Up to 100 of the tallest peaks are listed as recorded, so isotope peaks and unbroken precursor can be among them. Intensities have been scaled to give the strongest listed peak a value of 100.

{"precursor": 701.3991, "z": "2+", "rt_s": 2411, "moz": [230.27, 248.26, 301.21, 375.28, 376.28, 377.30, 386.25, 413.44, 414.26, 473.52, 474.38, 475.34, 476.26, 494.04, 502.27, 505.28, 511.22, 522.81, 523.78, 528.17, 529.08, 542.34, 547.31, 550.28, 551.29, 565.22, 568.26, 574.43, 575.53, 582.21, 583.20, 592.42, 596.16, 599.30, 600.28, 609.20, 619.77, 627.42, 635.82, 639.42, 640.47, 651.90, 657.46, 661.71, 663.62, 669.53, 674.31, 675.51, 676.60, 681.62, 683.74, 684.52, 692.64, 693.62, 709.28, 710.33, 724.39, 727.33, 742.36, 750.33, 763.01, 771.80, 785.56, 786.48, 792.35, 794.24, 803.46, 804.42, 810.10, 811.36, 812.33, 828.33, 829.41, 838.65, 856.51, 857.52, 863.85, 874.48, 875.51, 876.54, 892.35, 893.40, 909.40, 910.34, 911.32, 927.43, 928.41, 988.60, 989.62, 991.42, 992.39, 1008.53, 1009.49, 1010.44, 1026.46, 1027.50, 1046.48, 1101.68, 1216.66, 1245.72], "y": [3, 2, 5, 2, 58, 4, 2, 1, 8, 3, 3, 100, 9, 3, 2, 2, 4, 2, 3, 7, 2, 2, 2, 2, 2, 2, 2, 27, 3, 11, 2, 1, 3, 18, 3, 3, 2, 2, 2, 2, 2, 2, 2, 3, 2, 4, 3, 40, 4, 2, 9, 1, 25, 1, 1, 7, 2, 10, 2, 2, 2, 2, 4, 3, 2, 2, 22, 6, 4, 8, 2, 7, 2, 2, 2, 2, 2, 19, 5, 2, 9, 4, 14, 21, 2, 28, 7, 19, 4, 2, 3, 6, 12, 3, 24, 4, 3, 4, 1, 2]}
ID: NADLNAQTVVK[TMT6plex], 0.99
Chemical formula: C57[13C]4H105N16[15N]O20
Calculated mass: 1400.7826 Da
Precursor mass error: +0.7 ppm
Share of listed intensity explained: 81%
Bond coverage: 8 of 10
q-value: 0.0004
Source protein: Protein PRRC2C (PRRC2C, Q9Y520)
Residues: 1516-1526
Protein's organism: Homo sapiens
Stretches of unproven order: N1-D3
Fragment matches: 301.21 -> b_3, 376.28 -> y_1, 377.30 -> y_1 M+1, 414.26 -> b_4, 475.34 -> y_2, 476.26 -> y_2 M+1, 511.22 -> b_5-NH3, 528.17 -> b_5, 529.08 -> b_5 M+1, 574.43 -> y_3, 575.53 -> y_3 M+1, 582.21 -> b_6-NH3, 583.20 -> b_6-NH3 M+1, 599.30 -> b_6, 600.28 -> b_6 M+1, 657.46 -> y_4-H2O, 675.51 -> y_4, 676.60 -> y_4 M+1, 692.64 -> parent-H2O++, 710.33 -> b_7-NH3, 727.33 -> b_7, 785.56 -> y_5-H2O, 803.46 -> y_5, 804.42 -> y_5 M+1, 811.36 -> b_8-NH3, 812.33 -> b_8-NH3 M+1, 828.33 -> b_8, 829.41 -> b_8 M+1, 874.48 -> y_6, 875.51 -> y_6 M+1, 909.40 -> b_9-H2O, 910.34 -> b_9-NH3, 911.32 -> b_9-NH3 M+1, 927.43 -> b_9, 928.41 -> b_9 M+1, 988.60 -> y_7, 989.62 -> y_7 M+1, 1008.53 -> b_10-H2O, 1009.49 -> b_10-NH3, 1010.44 -> b_10-NH3 M+1, 1026.46 -> b_10, 1027.50 -> b_10 M+1, 1101.68 -> y_8

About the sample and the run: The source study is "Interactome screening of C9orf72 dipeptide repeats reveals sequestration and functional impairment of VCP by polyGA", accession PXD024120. The material is from Homo sapiens. Experimental condition: strain: HEK293T; material: cells; extract: streptavidin pull-down of biotinylated proteins; mixed conditions: BioID2 alone, BioID2-polyGP, -polyGA, -polyPA, -polyGR, -polyPR, pools. Digestion: trypsin. Recorded with CID fragmentation (instrument: Orbitrap Fusion Lumos). The fragment scans are low resolution (about ±0.5 m/z).